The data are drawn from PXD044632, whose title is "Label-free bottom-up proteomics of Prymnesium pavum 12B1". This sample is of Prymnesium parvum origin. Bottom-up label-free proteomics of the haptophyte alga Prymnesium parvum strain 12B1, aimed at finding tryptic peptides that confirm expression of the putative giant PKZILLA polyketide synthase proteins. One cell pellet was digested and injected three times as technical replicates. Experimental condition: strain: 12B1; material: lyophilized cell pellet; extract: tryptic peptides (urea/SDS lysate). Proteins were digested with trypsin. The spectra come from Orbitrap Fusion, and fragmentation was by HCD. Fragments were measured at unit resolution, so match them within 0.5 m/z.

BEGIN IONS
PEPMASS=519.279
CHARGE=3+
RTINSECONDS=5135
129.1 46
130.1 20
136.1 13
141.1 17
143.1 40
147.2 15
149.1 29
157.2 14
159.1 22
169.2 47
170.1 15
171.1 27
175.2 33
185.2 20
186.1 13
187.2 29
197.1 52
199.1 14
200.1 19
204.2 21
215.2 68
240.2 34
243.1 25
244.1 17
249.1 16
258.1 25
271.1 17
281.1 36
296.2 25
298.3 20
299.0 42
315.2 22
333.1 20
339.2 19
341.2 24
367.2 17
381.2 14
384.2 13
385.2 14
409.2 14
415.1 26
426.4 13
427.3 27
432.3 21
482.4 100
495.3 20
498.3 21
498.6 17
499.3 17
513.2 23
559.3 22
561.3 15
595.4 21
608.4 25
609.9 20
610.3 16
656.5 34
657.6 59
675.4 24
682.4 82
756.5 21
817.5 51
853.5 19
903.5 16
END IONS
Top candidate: ELAAQLLAANEVEGK
Est. probability: 0.99
PTMs: none | Chemical formula: C67H114N18O24 | Calculated monoisotopic mass: 1554.8253 Da | Share of listed intensity explained: 36% | Bonds covered: 10 of 14 | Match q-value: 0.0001 | Protein: Uncharacterized protein (AB1Y20_021734, A0AB34JN27)
Annotation:
129.1: y1-H2O
147.2: y1
187.2: y2-NH3
204.2: y2
215.2: a2
243.1: b2
281.1: y5^2
296.2: b3-H2O
315.2: y3-H2O
333.1: y3
367.2: b4-H2O
385.2: b4
409.2: y8^2
432.3: y4
495.3: b5-H2O
498.3: b10^2
513.2: b5
561.3: y5
608.4: b6-H2O
657.6: y13^2
675.4: y6
817.5: y8